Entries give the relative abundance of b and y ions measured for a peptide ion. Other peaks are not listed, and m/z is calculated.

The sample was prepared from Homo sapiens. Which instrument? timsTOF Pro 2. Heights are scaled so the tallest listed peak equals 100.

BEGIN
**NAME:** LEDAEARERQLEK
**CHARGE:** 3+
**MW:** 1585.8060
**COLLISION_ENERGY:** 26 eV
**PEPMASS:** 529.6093
243.13 | 44 b2; 337.20 | 28 y5^2+; 358.16 | 18 b3; 515.29 | 40 y8^2+; 579.81 | 35 y9^2+;
599.79 | 45 b10^2+; 615.33 | 35 y10^2+; 672.85 | 100 y11^2+; 720.86 | 55 b12^2+; 737.37 | 71 y12^2+;
785.38 | 9 b7
END

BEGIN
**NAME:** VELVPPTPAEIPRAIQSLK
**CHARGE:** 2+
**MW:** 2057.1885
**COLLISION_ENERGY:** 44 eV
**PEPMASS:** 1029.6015
229.12 | 100 b2; 342.20 | 23 b3; 441.27 | 29 b4; 1025.65 | 97 y9; 1322.78 | 16 y12
END

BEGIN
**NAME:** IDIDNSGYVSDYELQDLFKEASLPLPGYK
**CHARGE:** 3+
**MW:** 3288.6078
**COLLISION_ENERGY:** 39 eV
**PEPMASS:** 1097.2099
457.23 | 63 b4; 464.25 | 35 y4; 571.27 | 79 b5; 601.84 | 72 y11^2+; 658.30 | 42 b6;
674.39 | 100 y6; 715.33 | 31 b7; 787.47 | 30 y7; 789.43 | 39 y14^2+; 853.46 | 36 y15^2+;
874.50 | 45 y8; 878.39 | 49 b8; 910.00 | 53 y16^2+; 945.54 | 67 y9; 974.52 | 56 y17^2+;
977.46 | 62 b9; 1056.06 | 68 y18^2+; 1113.57 | 67 y19^2+; 1157.09 | 53 y20^2+; 1173.04 | 16 b20^2+;
1202.68 | 35 y11; 1206.62 | 72 y21^2+; 1316.66 | 27 y23^2+; 1342.58 | 29 b12; 1360.18 | 32 y24^2+;
1417.20 | 34 y25^2+; 1471.62 | 18 b13; 1474.71 | 31 y26^2+
END

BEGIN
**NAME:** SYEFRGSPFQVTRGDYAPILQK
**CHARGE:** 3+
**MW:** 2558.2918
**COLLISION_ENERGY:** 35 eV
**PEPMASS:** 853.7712
598.39 | 84 y5; 669.43 | 39 y6; 827.37 | 81 b7; 832.49 | 79 y7; 864.41 | 67 b15^2+;
939.00 | 100 y17^2+; 981.46 | 54 b17^2+; 1004.54 | 53 y9; 1029.99 | 65 b18^2+; 1086.53 | 88 b19^2+;
1143.07 | 85 b20^2+; 1207.10 | 81 b21^2+; 1236.64 | 66 y21^2+
END

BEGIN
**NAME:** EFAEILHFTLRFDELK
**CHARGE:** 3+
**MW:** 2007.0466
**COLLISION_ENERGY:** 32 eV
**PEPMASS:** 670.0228
260.20 | 52 y2; 404.22 | 51 y6^2+; 504.27 | 46 y4; 584.82 | 45 y9^2+; 590.28 | 22 b5;
651.33 | 44 y5; 653.35 | 57 y10^2+; 709.89 | 67 y11^2+; 766.44 | 100 y12^2+; 807.44 | 42 y6;
810.41 | 5 b13^2+; 830.96 | 85 y13^2+; 840.43 | 60 b7; 866.48 | 60 y14^2+; 874.94 | 73 b14^2+;
940.01 | 52 y15^2+; 1021.57 | 47 y8; 1088.54 | 21 b9; 1168.64 | 38 y9
END

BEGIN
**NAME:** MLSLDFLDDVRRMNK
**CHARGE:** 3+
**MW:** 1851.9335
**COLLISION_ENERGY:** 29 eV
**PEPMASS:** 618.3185
332.16 | 23 b3; 402.24 | 30 y6^2+; 445.25 | 17 b4; 548.30 | 15 y4; 647.34 | 28 y10^2+;
704.85 | 36 y11^2+; 707.34 | 13 b6; 761.40 | 19 y12^2+; 796.90 | 3 b13^2+; 804.91 | 100 y13^2+;
861.45 | 30 y14^2+; 918.49 | 21 y7; 1050.48 | 24 b9
END

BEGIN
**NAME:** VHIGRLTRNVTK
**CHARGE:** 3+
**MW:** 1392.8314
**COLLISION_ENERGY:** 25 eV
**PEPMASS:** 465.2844
237.13 | 16 b2; 350.22 | 13 b3; 389.24 | 13 b7^2+; 461.27 | 12 y4; 467.29 | 27 b8^2+;
522.82 | 33 y9^2+; 524.31 | 15 b9^2+; 573.85 | 15 b10^2+; 579.36 | 100 y10^2+; 617.37 | 8 y5;
624.37 | 10 b11^2+; 647.89 | 42 y11^2+
END

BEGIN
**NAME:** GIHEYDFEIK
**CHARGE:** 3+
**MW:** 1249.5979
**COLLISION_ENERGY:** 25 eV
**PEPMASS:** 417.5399
260.20 | 100 y2; 308.17 | 35 b3; 389.24 | 27 y3; 437.21 | 42 b4; 536.31 | 69 y4;
600.28 | 77 b5; 651.33 | 44 y5; 715.30 | 65 b6; 943.44 | 59 y7
END

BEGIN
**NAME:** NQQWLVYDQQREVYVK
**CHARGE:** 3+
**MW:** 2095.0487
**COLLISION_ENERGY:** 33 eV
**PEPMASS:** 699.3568
557.25 | 24 b4; 582.80 | 20 y9^2+; 664.34 | 61 y10^2+; 713.87 | 51 y11^2+; 769.40 | 38 b6;
770.41 | 57 y12^2+; 863.45 | 58 y13^2+; 927.48 | 100 y14^2+; 932.46 | 42 b7; 1327.66 | 45 y10
END

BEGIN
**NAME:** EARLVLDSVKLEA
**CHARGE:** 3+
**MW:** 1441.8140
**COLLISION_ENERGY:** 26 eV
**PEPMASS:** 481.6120
357.19 | 22 b3; 460.28 | 14 y4; 470.27 | 27 b4; 492.28 | 40 b9^2+; 559.34 | 34 y5;
569.34 | 100 b5; 612.87 | 63 b11^2+; 621.87 | 43 y11^2+; 646.38 | 51 y6; 657.39 | 40 y12^2+;
677.39 | 28 b12^2+; 682.42 | 26 b6; 761.40 | 71 y7; 797.45 | 27 b7; 874.49 | 27 y8;
884.48 | 17 b8; 983.55 | 34 b9
END

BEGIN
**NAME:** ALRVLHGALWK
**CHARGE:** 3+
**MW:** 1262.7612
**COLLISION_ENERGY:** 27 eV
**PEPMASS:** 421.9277
220.65 | 30 b4^2+; 341.23 | 22 b3; 345.72 | 32 b6^2+; 356.20 | 35 y6^2+; 374.23 | 43 b7^2+;
409.75 | 34 b8^2+; 440.30 | 35 b4; 446.28 | 24 y3; 466.30 | 35 b9^2+; 517.31 | 22 y4;
540.33 | 33 y9^2+; 553.38 | 100 b5; 574.33 | 31 y5; 690.44 | 7 b6; 747.46 | 14 b7;
818.50 | 38 b8; 931.58 | 15 b9
END